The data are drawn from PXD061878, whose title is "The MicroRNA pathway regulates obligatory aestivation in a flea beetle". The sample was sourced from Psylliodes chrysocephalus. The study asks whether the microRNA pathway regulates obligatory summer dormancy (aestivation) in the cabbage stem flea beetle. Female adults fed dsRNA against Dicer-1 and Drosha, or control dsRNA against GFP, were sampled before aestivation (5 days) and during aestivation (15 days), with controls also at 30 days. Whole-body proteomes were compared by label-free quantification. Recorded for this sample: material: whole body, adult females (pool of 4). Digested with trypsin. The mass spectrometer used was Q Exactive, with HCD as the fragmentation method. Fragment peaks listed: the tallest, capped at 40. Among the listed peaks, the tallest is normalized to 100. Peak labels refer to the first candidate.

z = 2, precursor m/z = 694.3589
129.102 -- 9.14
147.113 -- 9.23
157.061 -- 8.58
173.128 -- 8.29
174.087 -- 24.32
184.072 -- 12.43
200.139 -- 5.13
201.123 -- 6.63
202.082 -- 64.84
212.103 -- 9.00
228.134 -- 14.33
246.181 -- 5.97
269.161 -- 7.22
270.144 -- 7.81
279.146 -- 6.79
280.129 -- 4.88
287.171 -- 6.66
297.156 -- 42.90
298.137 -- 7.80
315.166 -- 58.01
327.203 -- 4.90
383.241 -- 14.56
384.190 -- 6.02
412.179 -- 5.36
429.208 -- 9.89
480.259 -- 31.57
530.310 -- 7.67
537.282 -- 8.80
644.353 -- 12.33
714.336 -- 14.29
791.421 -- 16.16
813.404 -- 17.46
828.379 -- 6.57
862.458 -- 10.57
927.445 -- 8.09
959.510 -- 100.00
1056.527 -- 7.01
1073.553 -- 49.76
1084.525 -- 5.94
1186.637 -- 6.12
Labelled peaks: 147.113 -> y(1), 246.181 -> y(2), 383.241 -> y(3), 530.310 -> y(4), 644.353 -> y(5), 791.421 -> y(6), 862.458 -> y(7), 959.510 -> y(8), 480.259 -> y(8)²⁺, 1073.553 -> y(9), 537.282 -> y(9)²⁺, 1186.637 -> y(10), 202.082 -> b(2), 315.166 -> b(3), 429.208 -> b(4), 129.102 -> y(1)-H2O, 1056.527 -> y(9)-NH3, 184.072 -> b(2)-H2O, 297.156 -> b(3)-H2O, 298.137 -> b(3)-NH3, 412.179 -> b(4)-NH3, 174.087 -> a(2), 287.171 -> a(3), 173.128 -> int. SI-CO, 200.139 -> int. IN-CO, 201.123 -> int. SI, 212.103 -> int. NP, 228.134 -> int. IN, 714.336 -> int. PAFNFH
Assignment: NSINPAFNFHVK (99%)
Chemical formula: C64H94N18O17
Precursor error: -0.9 ppm
Matched intensity: 87%
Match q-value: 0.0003
Measured neutral mass: 1386.703 Da